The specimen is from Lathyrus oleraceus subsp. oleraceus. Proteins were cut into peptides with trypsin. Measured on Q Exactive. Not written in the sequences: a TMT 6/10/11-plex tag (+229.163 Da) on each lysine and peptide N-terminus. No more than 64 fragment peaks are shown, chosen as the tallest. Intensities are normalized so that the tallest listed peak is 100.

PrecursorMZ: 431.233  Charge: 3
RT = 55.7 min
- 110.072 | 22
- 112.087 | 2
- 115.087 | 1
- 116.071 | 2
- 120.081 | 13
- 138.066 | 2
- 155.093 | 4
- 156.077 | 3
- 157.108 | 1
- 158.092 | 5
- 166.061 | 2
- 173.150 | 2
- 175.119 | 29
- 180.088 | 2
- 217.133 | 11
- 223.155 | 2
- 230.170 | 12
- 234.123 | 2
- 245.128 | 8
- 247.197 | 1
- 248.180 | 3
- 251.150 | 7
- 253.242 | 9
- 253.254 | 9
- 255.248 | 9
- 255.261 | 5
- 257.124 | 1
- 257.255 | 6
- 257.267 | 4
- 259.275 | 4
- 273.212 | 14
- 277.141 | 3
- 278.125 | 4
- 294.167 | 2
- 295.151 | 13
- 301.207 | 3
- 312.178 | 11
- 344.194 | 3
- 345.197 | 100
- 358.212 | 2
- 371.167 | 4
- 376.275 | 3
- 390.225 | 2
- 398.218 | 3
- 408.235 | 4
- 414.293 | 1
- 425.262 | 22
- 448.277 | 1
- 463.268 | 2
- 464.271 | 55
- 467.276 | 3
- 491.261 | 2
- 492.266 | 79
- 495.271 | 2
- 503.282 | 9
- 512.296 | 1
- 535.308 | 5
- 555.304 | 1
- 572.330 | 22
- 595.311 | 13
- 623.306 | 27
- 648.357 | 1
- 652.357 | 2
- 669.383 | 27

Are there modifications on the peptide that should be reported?
None.

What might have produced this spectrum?
DFMPFLHR
Est. probability: 0.99

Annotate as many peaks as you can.
ion	m/z
immonium H	110.07
immonium R-NH3	112.09
immonium F	120.08
y1-H2O+	157.11
y1-NH3+	158.09
y1+	175.12
internal PF-CO	217.13
internal LH-CO	223.16
tag ion	230.17
internal PF	245.13
internal LH	251.15
y2-H2O+	294.17
y2-NH3+	295.15
y2+	312.18
b1+	345.20
internal PFL	358.21
internal FLH	398.22
y3-NH3+	408.24
y3+	425.26
a2+	464.27
b2+	492.27
internal PFLH	495.27
y4-NH3+	555.30
y4+	572.33
a3+	595.31
b3+	623.31
y5-NH3+	652.36
y5+	669.38